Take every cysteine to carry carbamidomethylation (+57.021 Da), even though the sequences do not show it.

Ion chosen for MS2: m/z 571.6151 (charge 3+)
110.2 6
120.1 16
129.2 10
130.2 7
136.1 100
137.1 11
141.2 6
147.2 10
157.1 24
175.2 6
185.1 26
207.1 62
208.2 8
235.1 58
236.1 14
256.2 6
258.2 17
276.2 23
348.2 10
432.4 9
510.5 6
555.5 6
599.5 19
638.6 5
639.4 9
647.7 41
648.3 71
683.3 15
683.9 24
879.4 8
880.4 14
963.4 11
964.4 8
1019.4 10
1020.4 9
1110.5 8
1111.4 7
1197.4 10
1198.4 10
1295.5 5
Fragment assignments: 120.1 Imm-F | 136.1 Imm-Y | 147.2 y1+ | 207.1 a2+ | 235.1 b2+ | 258.2 y2-H2O+ | 276.2 y2+ | 348.2 b3+ | 599.5 y9++ | 647.7 y10++ | 683.3 y11++ | 963.4 y7+ | 964.4 y7+ isotope | 1110.5 y8+ | 1197.4 y9+
Best candidate: YAIAPSFTW[Dioxidation]RPDEK
Confidence: favoured, 80%
Measured neutral mass: 1711.823 Da

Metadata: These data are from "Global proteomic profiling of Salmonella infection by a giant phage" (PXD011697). Species of origin: Salmonella phage SPN3US. Experimental condition: material: cells; medium: M9CA medium with glucose. Protease: trypsin. The peptides were measured on Orbitrap Fusion Lumos. Fragments were measured at unit resolution, so match them within 0.5 m/z.